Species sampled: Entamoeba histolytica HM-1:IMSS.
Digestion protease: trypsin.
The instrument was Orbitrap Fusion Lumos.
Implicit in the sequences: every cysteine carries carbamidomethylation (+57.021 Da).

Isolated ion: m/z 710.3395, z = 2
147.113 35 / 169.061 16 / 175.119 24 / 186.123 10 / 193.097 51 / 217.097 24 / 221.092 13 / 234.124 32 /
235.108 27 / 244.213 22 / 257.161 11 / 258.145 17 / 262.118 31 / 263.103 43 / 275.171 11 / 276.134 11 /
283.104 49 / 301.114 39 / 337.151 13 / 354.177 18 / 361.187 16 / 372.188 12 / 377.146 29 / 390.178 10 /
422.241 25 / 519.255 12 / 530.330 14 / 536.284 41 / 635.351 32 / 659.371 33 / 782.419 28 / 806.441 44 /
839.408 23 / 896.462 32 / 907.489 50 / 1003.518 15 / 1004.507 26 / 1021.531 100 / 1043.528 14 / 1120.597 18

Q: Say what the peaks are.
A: 263.10: b(2), 536.28: y(4), 147.11: y(1), 896.46: y(7), 635.35: y(5), 377.15: b(3), 782.42: y(6), 235.11: a(2), 422.24: y(3), 258.15: y(2)-NH3, 361.19: NFV internal, 1043.53: y(8), 519.26: y(4)-NH3, 275.17: y(2), 257.16: y(2)-H2O, 390.18: NFQ internal

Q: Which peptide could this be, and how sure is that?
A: FDNFNFVNFQK
ID confidence: 99%

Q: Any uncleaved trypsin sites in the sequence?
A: No missed cleavages.

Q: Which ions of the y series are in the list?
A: y1, y2, y3, y4, y5, y6, y7 and y8.

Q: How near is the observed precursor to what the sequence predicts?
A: A theoretical m/z of 710.3382 puts the error at +1.8 ppm.

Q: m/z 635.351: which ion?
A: The peak at m/z 635.351 comes from y(5), that is, the last 5 residues (VNFQK), charge 1+.